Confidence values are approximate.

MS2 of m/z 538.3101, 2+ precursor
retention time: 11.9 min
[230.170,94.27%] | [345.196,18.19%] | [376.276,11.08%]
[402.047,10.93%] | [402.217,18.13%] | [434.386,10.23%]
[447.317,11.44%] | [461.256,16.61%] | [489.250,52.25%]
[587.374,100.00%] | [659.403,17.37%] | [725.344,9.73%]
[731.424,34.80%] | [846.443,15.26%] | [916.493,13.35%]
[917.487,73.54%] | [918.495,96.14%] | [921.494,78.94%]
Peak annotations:
* 230.170 = tag ion
* 345.196 = b1+
* 376.276 = y1+
* 402.217 = b2+
* 461.256 = a3+
* 489.250 = b3+
* 587.374 = y4+
* 731.424 = y6+
Peptide call: [TMT6plex]-DGSPGGK[TMT6plex]
Certainty: very likely, 95%
Monoisotopic mass: 1074.6075 Da; Backbone bonds with an ion: 4 of 6; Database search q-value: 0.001; Residues whose order the peaks leave open: P4-G6

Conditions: The sample was sourced from Homo sapiens. Conditions of this sample: run type: fraction series; material: synovial tissue; mixed groups: rheumatoid arthritis pools and osteoarthritis pools; extract: high pH reversed-phase peptide fraction. The protease here was trypsin. Instrument used: Q Exactive. Fragmentation used: HCD.